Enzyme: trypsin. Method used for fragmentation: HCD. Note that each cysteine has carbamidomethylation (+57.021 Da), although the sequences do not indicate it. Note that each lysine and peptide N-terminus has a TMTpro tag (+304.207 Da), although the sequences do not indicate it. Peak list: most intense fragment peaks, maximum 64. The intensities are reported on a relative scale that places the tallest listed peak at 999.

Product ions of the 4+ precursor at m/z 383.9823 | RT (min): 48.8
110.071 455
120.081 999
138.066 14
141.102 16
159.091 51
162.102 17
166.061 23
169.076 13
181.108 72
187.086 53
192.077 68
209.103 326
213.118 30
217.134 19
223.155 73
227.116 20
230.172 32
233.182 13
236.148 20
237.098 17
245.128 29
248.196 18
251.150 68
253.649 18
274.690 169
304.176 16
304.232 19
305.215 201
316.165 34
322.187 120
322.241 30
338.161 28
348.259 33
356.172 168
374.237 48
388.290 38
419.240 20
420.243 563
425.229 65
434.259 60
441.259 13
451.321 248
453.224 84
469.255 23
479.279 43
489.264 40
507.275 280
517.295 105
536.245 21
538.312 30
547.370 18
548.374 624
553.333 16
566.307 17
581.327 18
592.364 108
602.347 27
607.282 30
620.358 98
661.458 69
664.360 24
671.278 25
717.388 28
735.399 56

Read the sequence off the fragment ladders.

In neutral form, the 4+ precursor at m/z 383.9823 has a mass of 1531.900 Da.

Stepping through the y ions from the C-terminus, beginning from water plus a proton (19.018):
y1 451.321: +432.303 = K(+304.21)
y2 548.374: +97.053 = P
y3 661.458: +113.084 = L/I
Delta (MH+ - last y): 871.45 = an open gap

From the N-terminus, the b series, with one proton (1.007) as its origin:
b1 420.243: +419.236 = D with the terminal +304.21
b2 517.295: +97.052 = P
b3 664.360: +147.065 = F
b4 735.399: +71.039 = A

Between the cleavages of b 735.399 and y 661.458, by the precursor mass: 137.06 = H

The peptide comes out as DPFAHLPK, calculated mass 1531.901 Da. The steps do not tell L from I, so the letters chosen there are not shown by the ladders.

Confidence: 99%
Annotated peaks:
110.071	imm(H)
120.081	imm(F)
181.108	int. AH-CO
209.103	int. AH
217.134	int. PF-CO
223.155	int. HL-CO
245.128	int. PF
251.150	int. HL
274.690	y2 2+
305.215	intact tag
316.165	int. PFA
322.187	int. AHL
356.172	int. FAH
419.240	int. AHLP
420.243	b1
451.321	y1
453.224	int. PFAH
469.255	int. FAHL
517.295	b2
548.374	y2
566.307	int. PFAHL
661.458	y3
664.360	b3
717.388	b4-H2O
735.399	b4